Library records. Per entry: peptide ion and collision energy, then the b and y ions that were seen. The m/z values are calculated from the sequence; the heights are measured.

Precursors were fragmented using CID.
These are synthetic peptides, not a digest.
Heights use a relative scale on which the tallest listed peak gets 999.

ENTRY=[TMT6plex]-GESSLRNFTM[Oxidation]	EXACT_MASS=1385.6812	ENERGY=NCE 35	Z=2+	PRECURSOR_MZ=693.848
[416.234, 143] "b2"
[430.245, 143] "b6^2"
[611.325, 571] "b9^2"
[684.313, 999] "y5"

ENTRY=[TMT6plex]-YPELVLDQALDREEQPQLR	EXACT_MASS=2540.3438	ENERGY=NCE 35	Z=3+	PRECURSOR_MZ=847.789
[393.234, 210] "b1"
[416.262, 21] "y3"
[513.314, 126] "y4"
[528.283, 715] "y8^2"
[585.797, 21] "y9^2"
[619.329, 84] "b3"
[641.373, 189] "y5"
[642.339, 74] "y10^2"
[677.857, 11] "y11^2"
[741.887, 789] "y12^2"
[770.416, 63] "y6"
[799.400, 32] "y13^2"
[821.954, 53] "b12^2"
[831.481, 137] "b5"
[855.942, 21] "y14^2"
[886.475, 74] "b13^2"
[899.458, 53] "y7"
[905.476, 53] "y15^2"
[944.565, 53] "b6"
[950.996, 442] "b14^2"
[962.018, 168] "y16^2"
[1015.026, 305] "b15^2"
[1026.540, 42] "y17^2"
[1055.559, 63] "y8"
[1059.592, 431] "b7"
[1063.552, 11] "b16^2"
[1075.066, 999] "y18^2"
[1127.581, 126] "b17^2"
[1170.586, 32] "y9"
[1184.123, 189] "b18^2"
[1187.651, 11] "b8"
[1258.688, 42] "b9"
[1482.766, 11] "y12"
[1486.799, 179] "b11"

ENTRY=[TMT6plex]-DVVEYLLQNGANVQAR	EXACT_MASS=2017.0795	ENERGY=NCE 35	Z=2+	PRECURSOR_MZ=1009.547
[345.197, 355] "b1"
[374.215, 53] "y3"
[444.266, 368] "b2"
[473.283, 66] "y4"
[543.334, 460] "b3"
[587.326, 92] "y5"
[658.363, 118] "y6"
[672.377, 802] "b4"
[673.862, 26] "y12^2"
[715.385, 329] "y7"
[829.427, 683] "y8"
[835.440, 907] "b5"
[837.452, 26] "y15^2"
[948.524, 999] "b6"
[957.486, 723] "y9"
[1061.608, 565] "b7"
[1070.570, 815] "y10"
[1183.654, 434] "y11"
[1189.667, 421] "b8"
[1303.710, 158] "b9"
[1346.718, 657] "y12"
[1360.731, 66] "b10"
[1431.768, 131] "b11"
[1475.760, 539] "y13"
[1545.811, 118] "b12"
[1574.828, 289] "y14"
[1644.879, 131] "b13"
[1673.897, 184] "y15"
[1772.938, 53] "b14"
[1843.975, 53] "b15"

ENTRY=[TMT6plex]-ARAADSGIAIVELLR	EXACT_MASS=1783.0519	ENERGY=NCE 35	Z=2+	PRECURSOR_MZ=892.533
[301.207, 10] "b1"
[401.287, 70] "y3"
[457.308, 30] "b2"
[486.277, 30] "b8^2"
[521.796, 80] "b9^2"
[528.346, 20] "b3"
[530.330, 10] "y4"
[578.338, 120] "b10^2"
[599.383, 30] "b4"
[627.872, 90] "b11^2"
[629.398, 20] "y5"
[692.393, 320] "b12^2"
[714.410, 819] "b5"
[742.482, 30] "y6"
[748.935, 120] "b13^2"
[801.442, 10] "b6"
[805.477, 50] "b14^2"
[813.519, 70] "y7"
[858.463, 10] "b7"
[926.603, 10] "y8"
[971.547, 20] "b8"
[983.625, 40] "y9"
[1042.584, 50] "b9"
[1070.657, 999] "y10"
[1155.668, 40] "b10"
[1185.684, 40] "y11"
[1254.737, 30] "b11"
[1256.721, 30] "y12"
[1327.758, 80] "y13"
[1383.779, 100] "b12"
[1496.863, 20] "b13"
[1609.948, 70] "b14"

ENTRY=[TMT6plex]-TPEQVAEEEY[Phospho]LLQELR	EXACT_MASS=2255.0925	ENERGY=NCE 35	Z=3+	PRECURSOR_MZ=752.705
[273.156, 14] "y4^2"
[288.203, 185] "y2"
[329.698, 43] "y5^2"
[331.218, 57] "b1"
[386.240, 29] "y6^2"
[417.246, 699] "y3"
[428.271, 86] "b2"
[507.755, 57] "y7^2"
[545.304, 870] "y4"
[557.313, 157] "b3"
[572.276, 100] "y8^2"
[636.797, 114] "y9^2"
[658.388, 328] "y5"
[685.372, 228] "b4"
[701.319, 128] "y10^2"
[771.472, 128] "y6"
[784.440, 314] "b5"
[786.371, 43] "y12^2"
[850.401, 43] "y13^2"
[855.477, 328] "b6"
[914.922, 43] "y14^2"
[963.448, 43] "y15^2"
[984.520, 999] "b7"
[1014.502, 143] "y7"
[1113.562, 157] "b8"
[1143.545, 86] "y8"
[1242.605, 29] "b9"
[1272.587, 14] "y9"
[1485.635, 43] "b10"
[1598.719, 57] "b11"
[1711.803, 57] "b12"

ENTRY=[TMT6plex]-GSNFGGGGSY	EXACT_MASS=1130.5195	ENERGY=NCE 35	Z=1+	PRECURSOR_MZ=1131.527
[374.224, 60] "b2"
[488.267, 440] "b3"
[497.199, 20] "y6"
[635.335, 569] "b4"
[644.267, 40] "y7"
[692.357, 480] "b5"
[749.378, 420] "b6"
[758.310, 20] "y8"
[806.399, 529] "b7"
[845.342, 40] "y9"
[863.421, 619] "b8"
[950.453, 999] "b9"

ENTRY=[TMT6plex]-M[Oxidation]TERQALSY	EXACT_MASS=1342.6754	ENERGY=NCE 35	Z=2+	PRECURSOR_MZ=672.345
[269.113, 100] "y2"
[377.206, 70] "b1"
[382.197, 90] "y3"
[433.722, 30] "y7^2"
[446.231, 100] "b5^2"
[478.253, 10] "b2"
[481.750, 160] "b6^2"
[484.246, 10] "y8^2"
[538.292, 789] "b7^2"
[581.808, 999] "b8^2"
[607.296, 220] "b3"
[737.394, 310] "y6"
[763.397, 70] "b4"
[866.437, 90] "y7"
[891.456, 30] "b5"
[962.493, 60] "b6"
[967.484, 170] "y8"
[1075.577, 60] "b7"
[1162.609, 20] "b8"